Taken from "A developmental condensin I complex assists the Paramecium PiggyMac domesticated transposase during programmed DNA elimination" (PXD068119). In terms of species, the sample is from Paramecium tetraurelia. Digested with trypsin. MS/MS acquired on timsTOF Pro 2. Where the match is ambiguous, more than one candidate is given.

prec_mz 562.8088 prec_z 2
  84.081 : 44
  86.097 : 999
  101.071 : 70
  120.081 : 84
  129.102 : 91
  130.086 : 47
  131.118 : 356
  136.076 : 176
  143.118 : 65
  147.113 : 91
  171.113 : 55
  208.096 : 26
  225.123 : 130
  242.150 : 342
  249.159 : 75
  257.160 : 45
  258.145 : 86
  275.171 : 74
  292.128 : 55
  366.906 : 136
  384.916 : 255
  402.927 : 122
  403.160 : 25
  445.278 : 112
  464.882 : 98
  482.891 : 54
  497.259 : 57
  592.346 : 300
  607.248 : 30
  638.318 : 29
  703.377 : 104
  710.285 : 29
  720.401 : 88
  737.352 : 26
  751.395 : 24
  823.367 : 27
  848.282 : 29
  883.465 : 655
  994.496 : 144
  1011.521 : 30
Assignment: LQYQFGLQK, confident, 99%
Backbone bonds with an ion: 8 of 8
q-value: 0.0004
Order not shown by the fragments: none
Explained peaks: imm(L/I) = 86.097 | y7 = 883.465 | b2 = 242.150 | y5 = 592.346 | imm(Y) = 136.076 | y8-NH3 = 994.496 | b2-NH3 = 225.123 | y4 = 445.278 | y6-NH3 = 703.377 | y1-H2O = 129.102 | y1 = 147.113 | y6 = 720.401 | y2-NH3 = 258.145 | imm(F) = 120.081 | y2 = 275.171 | imm(Q) = 101.071 | internal GL-CO = 143.118 | internal GL = 171.113 | internal QY = 292.128 | y1-NH3 = 130.086 | y2-H2O = 257.160 | imm(K-NH3) = 84.081 | y8 = 1011.521 | b6 = 737.352